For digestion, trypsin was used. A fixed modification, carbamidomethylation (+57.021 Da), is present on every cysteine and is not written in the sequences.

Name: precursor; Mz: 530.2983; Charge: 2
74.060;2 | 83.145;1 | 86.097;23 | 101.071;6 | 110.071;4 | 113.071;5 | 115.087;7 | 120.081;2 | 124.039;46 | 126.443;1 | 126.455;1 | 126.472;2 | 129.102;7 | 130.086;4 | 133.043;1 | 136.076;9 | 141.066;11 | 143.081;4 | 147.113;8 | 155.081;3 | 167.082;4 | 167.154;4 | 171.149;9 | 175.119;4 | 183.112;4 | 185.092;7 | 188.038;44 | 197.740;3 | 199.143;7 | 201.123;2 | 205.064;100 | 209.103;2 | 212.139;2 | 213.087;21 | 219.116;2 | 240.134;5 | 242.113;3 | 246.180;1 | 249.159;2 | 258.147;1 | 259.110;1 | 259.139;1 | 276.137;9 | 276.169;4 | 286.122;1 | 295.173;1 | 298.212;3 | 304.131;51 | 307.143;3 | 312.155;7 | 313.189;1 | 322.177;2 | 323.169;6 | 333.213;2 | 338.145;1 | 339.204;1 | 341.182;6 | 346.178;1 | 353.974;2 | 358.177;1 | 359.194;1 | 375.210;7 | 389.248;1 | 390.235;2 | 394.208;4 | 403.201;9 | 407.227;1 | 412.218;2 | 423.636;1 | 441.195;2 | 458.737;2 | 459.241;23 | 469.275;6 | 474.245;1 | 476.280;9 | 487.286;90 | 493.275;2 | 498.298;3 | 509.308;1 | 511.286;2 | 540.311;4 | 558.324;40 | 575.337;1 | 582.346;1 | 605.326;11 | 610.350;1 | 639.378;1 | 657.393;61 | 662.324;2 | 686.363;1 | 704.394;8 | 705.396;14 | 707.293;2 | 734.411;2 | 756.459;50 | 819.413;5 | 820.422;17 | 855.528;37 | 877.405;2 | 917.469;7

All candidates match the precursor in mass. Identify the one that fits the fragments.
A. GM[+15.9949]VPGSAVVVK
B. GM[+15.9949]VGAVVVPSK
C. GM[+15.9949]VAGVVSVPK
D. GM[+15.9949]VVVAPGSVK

Result: D, GM[+15.9949]VVVAPGSVK. Ion matches (b and y): 6 for A, 5 for B, 5 for C and 12 for D.

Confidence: very strong
Identified fragments: 205.064 b2+ | 487.286 y5+ | 657.393 y7+ | 304.131 b3+ | 756.459 y8+ | 558.324 y6+ | 855.528 y9+ | 141.066 b2-CH4SO+ | 403.201 b4+ | 276.137 a3+ | 171.149 internal VV-CO | 147.113 y1+ | 129.102 y1-H2O+ | 199.143 internal VV | 341.182 internal PGSV | 469.275 y5-H2O+ | 540.311 y6-H2O+ | 130.086 y1-NH3+ | 155.081 internal PG | 498.298 precursor-CH4SO++ | 298.212 internal VVV | 242.113 internal PGS | 493.275 y10-NH3++ | 333.213 y3+ | 390.235 y4+ | 246.180 y2+ | 339.204 b4-CH4SO+ | 509.308 b6-CH4SO+ | 639.378 y7-H2O+ | 286.122 b3-H2O+ | 346.178 internal M[+15.9949]VV
Probably mixed in: AAPDVESITR (2+), giving 143.081 b2+ | 175.119 y1+ | 240.134 b3+ | 276.169 y2+ | 389.248 y3+ | 476.280 y4+ | 605.326 y5+ | 704.394 y6+